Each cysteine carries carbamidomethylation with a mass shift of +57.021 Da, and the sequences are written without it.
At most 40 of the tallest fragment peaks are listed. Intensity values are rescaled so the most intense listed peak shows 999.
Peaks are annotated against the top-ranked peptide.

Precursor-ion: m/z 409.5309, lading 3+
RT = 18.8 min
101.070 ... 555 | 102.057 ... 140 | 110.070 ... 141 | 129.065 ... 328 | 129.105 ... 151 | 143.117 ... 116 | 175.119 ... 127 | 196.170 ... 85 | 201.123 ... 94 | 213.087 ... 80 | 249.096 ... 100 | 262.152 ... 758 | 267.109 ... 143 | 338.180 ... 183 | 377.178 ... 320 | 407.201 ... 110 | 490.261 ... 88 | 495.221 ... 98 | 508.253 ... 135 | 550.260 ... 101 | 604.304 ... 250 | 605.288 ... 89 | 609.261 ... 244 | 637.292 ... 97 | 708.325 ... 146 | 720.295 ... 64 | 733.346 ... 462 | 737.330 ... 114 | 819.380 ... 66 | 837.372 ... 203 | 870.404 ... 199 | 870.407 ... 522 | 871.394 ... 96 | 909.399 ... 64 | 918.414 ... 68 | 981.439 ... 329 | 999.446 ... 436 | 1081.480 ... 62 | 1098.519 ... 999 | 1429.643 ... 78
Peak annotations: a2+ at 101.070, imm H at 110.070, b2+ at 129.065, y1+ at 175.119, int(EH-H2O) at 249.096, y2+ at 262.152, int(EH) at 267.109, y3+ at 377.178, y4+ at 490.261, int(VEHE) at 495.221, y5+ at 604.304, b7-NH3+ at 720.295, y6+ at 733.346, b7+ at 737.330, y7+ at 870.407, y8-H2O+ at 981.439, y8+ at 999.446, y9-NH3+ at 1081.480, y9+ at 1098.519
Match: GAVEHENLDSR [99%]
Formula: C49H79N17O20
Monoisotopic mass: 1225.5687 Da
Intensity explained: 70%
Bond coverage: 9 of 10
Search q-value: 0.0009
Protein match: Lipoprotein (A0A1Z5KX70)
Protein positions: 66-76

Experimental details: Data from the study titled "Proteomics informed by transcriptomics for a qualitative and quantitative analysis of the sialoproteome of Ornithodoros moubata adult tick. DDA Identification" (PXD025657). Biological source: Ornithodoros moubata. Sample details: material: saliva; time: adult. enzyme=trypsin. Mass spectrometer: TripleTOF 6600.